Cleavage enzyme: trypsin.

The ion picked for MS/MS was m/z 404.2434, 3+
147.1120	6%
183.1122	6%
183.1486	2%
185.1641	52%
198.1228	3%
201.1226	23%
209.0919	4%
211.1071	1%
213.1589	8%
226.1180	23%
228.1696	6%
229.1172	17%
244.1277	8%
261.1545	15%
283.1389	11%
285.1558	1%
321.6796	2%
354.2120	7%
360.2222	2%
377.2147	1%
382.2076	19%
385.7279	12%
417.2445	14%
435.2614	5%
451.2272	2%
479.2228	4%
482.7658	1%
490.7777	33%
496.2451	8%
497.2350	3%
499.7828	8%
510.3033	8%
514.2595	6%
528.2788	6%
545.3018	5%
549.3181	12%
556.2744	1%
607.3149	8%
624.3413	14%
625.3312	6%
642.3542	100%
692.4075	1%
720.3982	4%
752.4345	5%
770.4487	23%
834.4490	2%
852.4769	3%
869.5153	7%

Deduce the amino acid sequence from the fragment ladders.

From precursor m/z 404.2434 and charge 3+, the neutral mass comes to 1209.708 Da.

y series from the C-terminal end, starting value H2O + H+ (19.018):
y1 147.1120: +128.0942 = K
y2 261.1545: +114.0425 = N
y3 360.2222: +99.0677 = V
y4 417.2445: +57.0223 = G
y5 545.3018: +128.0573 = Q
y6 642.3542: +97.0524 = P
y7 770.4487: +128.0945 = K
y8 869.5153: +99.0666 = V
Remainder from the last y ion to MH+: 341.20 = a stretch of undetermined residues

Together the steps give [gap 341.20]VKPQGVNK, with each open stretch written as its mass.

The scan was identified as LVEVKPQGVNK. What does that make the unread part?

The gap of 341.20 is LVE, calculated 341.195.
The peptide's calculated mass is 1209.708 Da.

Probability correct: 0.99
Peak identities: y6+ at 642.3542 | a2+ at 185.1641 | y9-H2O++ at 490.7777 | VE-CO internal at 201.1226 | y7+ at 770.4487 | PQ internal at 226.1180 | PQGV internal at 382.2076 | VE internal at 229.1172 | y2+ at 261.1545 | y4+ at 417.2445 | y10++ at 549.3181 | y7++ at 385.7279 | PQG internal at 283.1389 | b2+ at 213.1589 | y2-NH3+ at 244.1277 | y9++ at 499.7828 | KPQ internal at 354.2120 | y8+ at 869.5153 | VK internal at 228.1696 | y5-NH3+ at 528.2788 | y6-NH3+ at 625.3312 | y1+ at 147.1120 | y8++ at 435.2614 | y5+ at 545.3018 | PQ-CO internal at 198.1228 | y6++ at 321.6796 | y3+ at 360.2222 | y7-NH3++ at 377.2147 | VE-H2O internal at 211.1071 | QGV internal at 285.1558